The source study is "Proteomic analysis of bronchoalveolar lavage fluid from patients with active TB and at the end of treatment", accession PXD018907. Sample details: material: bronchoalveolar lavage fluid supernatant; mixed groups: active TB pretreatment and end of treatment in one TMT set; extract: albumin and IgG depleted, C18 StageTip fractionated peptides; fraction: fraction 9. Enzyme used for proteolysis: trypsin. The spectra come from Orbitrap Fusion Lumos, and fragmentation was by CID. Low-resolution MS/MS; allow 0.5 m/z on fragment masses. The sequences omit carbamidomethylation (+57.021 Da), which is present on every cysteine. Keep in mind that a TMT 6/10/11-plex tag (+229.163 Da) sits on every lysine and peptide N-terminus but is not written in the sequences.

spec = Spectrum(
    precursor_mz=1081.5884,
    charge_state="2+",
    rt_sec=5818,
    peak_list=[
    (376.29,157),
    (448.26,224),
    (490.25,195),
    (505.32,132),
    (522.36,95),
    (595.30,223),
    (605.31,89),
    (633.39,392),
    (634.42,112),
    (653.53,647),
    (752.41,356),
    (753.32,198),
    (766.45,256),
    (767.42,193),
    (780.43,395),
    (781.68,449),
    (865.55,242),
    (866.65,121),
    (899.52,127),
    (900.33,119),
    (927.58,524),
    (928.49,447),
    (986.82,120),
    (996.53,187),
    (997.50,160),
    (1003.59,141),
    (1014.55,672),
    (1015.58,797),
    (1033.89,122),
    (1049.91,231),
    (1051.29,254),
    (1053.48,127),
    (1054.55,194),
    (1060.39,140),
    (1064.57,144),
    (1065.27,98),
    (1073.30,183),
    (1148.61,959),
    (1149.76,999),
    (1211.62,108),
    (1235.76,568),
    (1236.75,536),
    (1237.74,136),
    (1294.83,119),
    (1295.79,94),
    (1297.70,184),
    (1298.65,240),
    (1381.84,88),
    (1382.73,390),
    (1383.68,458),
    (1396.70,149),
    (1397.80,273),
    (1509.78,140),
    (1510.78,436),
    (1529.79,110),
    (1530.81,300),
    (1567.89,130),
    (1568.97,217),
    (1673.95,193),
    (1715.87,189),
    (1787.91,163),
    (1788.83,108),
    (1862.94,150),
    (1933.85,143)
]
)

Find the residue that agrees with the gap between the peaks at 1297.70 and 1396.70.
The interval measures 99.00 and matches valine (V), residue mass 99.07.

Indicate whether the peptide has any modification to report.
No modification to report.

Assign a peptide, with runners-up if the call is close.
AFGQFFSPGEVIYNK
P(correct): 99%
Alternative assignments: none

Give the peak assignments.
376.29: y1, 448.26: b2, 490.25: y2, 505.32: b3, 605.31: a4, 633.39: b4, 634.42: b4 isotope, 653.53: y3, 752.41: a5, 766.45: y4, 780.43: b5, 865.55: y5, 866.65: y5 isotope, 899.52: a6, 927.58: b6, 996.53: b7-H2O, 1014.55: b7, 1148.61: y8, 1235.76: y9, 1236.75: y9 isotope, 1297.70: b10, 1382.73: y10, 1396.70: b11, 1509.78: b12, 1529.79: y11